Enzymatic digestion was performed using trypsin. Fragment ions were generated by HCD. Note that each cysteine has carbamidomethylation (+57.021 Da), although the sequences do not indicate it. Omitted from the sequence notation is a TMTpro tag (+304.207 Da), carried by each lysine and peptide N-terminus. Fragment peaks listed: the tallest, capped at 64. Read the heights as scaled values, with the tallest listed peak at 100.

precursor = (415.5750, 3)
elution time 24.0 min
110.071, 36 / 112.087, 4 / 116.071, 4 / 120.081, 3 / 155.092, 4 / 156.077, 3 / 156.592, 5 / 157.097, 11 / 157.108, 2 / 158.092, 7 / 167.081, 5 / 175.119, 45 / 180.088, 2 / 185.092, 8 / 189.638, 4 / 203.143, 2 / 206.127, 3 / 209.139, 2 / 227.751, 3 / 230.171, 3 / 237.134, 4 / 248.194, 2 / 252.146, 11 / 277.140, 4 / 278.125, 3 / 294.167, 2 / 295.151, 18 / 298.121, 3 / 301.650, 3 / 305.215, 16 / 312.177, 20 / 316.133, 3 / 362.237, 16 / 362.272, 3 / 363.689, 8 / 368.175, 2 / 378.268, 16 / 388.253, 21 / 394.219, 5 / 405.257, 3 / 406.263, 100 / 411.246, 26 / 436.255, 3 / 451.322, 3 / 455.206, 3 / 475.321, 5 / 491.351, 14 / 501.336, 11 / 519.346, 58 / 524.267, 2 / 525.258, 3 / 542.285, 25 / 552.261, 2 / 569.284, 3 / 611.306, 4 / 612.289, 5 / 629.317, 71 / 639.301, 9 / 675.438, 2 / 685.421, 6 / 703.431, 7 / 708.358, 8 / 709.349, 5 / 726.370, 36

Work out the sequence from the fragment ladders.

The precursor at m/z 415.5750, charge 3+, has a neutral mass of 1243.703 Da.

The y-ion series, read from the C-terminus, with a start of 19.018 (water plus a proton):
y1 175.119: +156.101 = R
y2 312.177: +137.058 = H
y3 411.246: +99.069 = V
y4 542.285: +131.039 = M
y5 629.317: +87.032 = S
y6 726.370: +97.053 = P
Delta mass, final y ion to intact peptide (MH+): 518.34 = a gap that fits L/I + T, after taking off the terminal +304.21 (order open)

b series, N-terminal end first, starting from the mass of a proton (1.007):
b1 406.263: +405.256 = T with the terminal +304.21
b2 519.346: +113.083 = L/I
b4 703.431: +184.085 = a gap that fits P + S (order open)

TLPSMVHR, calculated mass 1243.703 Da, is the peptide that was matched. The masses do not tell L from I, so that choice is not read from the ladders.

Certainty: 0.99
Annotated peaks: 110.071 (Imm-H), 112.087 (Imm-R-NH3), 156.592 (y2++), 157.097 (internal PS-CO), 157.108 (y1-H2O+), 158.092 (y1-NH3+), 167.081 (internal PS-H2O), 175.119 (y1+), 185.092 (internal PS), 206.127 (y3++), 209.139 (internal VH-CO), 237.134 (internal VH), 294.167 (y2-H2O+), 295.151 (y2-NH3+), 298.121 (internal PSM-H2O), 305.215 (tag ion), 312.177 (y2+), 316.133 (internal PSM), 363.689 (y6++), 368.175 (internal MVH), 378.268 (a1+), 394.219 (y3-NH3+), 406.263 (b1+), 411.246 (y3+), 455.206 (internal SMVH), 491.351 (a2+), 501.336 (b2-H2O+), 519.346 (b2+), 525.258 (y4-NH3+), 542.285 (y4+), 552.261 (internal PSMVH), 611.306 (y5-H2O+), 612.289 (y5-NH3+), 629.317 (y5+), 675.438 (a4+), 685.421 (b4-H2O+), 703.431 (b4+), 708.358 (y6-H2O+), 709.349 (y6-NH3+), 726.370 (y6+)